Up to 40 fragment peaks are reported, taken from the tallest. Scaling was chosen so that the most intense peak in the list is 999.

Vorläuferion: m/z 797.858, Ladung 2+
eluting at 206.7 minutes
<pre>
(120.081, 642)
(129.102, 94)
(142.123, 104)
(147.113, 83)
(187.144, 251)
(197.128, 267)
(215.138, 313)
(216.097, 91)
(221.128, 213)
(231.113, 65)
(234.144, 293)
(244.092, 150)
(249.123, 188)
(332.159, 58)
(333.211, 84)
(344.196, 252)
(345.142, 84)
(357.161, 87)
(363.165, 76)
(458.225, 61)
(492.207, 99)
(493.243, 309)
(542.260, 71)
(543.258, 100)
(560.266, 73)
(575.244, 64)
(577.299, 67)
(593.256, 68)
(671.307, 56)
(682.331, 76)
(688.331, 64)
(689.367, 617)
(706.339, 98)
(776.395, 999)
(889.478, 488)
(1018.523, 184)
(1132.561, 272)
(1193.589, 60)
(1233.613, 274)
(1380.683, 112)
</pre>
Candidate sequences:
- GDNDPLDVC[+57.0215]EIGYK	toss-up, 60%
Observed mass: 1593.701 Da
Peak labels:
  129.102 y1-H2O
  147.113 y1
  1193.589 y10
Further peaks fit a co-eluting peptide: ITFTNEISPVC[+57.0215]VSK (2+, m/z 797.91): b2 215.138, y2 234.144, y3 333.211, y4 493.243, b5 577.299, y6 689.367, b6 706.339, y7 776.395, y8 889.478, y9 1018.523, y10 1132.561, y11 1233.613, y12 1380.683

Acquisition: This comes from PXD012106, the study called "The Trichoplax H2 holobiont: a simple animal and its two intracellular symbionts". The sample comes from Trichoplax sp. H2. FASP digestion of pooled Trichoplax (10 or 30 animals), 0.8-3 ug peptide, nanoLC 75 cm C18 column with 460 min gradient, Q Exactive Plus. Conditions of this sample: material: whole animals. The enzyme used for digestion was trypsin. Method used for fragmentation: HCD.